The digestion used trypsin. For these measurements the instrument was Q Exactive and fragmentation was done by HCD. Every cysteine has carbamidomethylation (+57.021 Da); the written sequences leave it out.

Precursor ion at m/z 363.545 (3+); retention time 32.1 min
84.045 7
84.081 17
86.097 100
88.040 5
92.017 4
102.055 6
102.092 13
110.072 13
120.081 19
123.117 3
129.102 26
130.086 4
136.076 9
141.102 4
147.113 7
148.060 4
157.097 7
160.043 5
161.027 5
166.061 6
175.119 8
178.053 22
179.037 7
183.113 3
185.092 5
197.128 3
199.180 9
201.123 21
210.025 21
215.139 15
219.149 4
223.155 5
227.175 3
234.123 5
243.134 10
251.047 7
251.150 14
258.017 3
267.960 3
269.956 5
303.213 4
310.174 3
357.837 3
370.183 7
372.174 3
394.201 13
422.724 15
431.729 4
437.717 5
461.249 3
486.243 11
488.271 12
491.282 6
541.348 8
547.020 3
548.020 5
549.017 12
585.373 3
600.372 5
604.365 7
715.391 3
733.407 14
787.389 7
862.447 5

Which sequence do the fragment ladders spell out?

Precursor neutral mass is 1087.613 Da (m/z 363.545, charge state 3+).

Starting from water plus a proton (19.018), the y series reads from the C-terminus:
y1 147.113: +128.095 = K
y 491.282: +344.169 = residues left unassigned
y 604.365: +113.083 = L/I
y 733.407: +129.042 = E
y 862.447: +129.040 = E
Difference between MH+ and the last y ion: 226.17 = a gap consistent with L/I + L/I

Reading, N- to C-terminus: <226.17>EEL<344.169>K (unresolved stretches are given as masses). L stands for leucine or isoleucine, which have the same mass.

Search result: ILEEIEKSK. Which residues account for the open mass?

The gap of 226.17 is IL, calculated 226.168.
The gap of 344.169 is EKS, calculated 344.170.
Its calculated mass is 1087.612 Da, and the precursor gives 1087.613.

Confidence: 99%
Explained peaks: 84.045 -> immonium E-H2O, 84.081 -> immonium K-NH3, 86.097 -> immonium L/I, 102.055 -> immonium E, 129.102 -> y1-H2O, 130.086 -> y1-NH3, 147.113 -> y1, 199.180 -> a2, 227.175 -> b2, 372.174 -> LEE internal, 422.724 -> y7-H2O(2+), 431.729 -> y7(2+), 488.271 -> y8(2+), 491.282 -> y4, 604.365 -> y5, 715.391 -> y6-H2O, 733.407 -> y6, 862.447 -> y7